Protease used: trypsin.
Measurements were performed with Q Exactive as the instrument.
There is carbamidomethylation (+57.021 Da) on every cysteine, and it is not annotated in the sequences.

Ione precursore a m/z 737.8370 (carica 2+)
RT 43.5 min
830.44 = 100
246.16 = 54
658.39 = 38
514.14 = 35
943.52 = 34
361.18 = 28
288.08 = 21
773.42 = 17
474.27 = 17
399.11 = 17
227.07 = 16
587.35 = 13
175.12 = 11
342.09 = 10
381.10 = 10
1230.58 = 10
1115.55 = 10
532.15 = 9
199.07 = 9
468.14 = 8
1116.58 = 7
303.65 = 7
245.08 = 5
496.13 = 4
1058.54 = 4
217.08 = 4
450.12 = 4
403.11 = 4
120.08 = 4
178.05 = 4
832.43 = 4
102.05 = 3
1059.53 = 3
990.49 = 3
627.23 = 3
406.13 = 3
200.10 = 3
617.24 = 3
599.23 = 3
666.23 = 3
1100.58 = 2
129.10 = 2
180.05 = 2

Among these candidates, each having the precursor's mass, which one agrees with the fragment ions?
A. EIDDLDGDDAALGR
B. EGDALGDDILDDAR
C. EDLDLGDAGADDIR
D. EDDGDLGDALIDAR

It is D, EDDGDLGDALIDAR. Matched fragment ions of the b and y series: 1 for A, 3 for B, 3 for C and 14 for D.

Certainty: confident, 99%
Peak identities: a1 102.05 | y1 175.12 | a2 217.08 | b2-H2O 227.07 | b2 245.08 | y2 246.16 | int(DDG) 288.08 | b3-H2O 342.09 | y3 361.18 | b4-H2O 399.11 | int(DDGD) 403.11 | y4 474.27 | b5-H2O 514.14 | b5 532.15 | y5 587.35 | b6-H2O 627.23 | y6 658.39 | y7 773.42 | y8 830.44 | y9 943.52 | y10 1058.54 | y11 1115.55 | y12 1230.58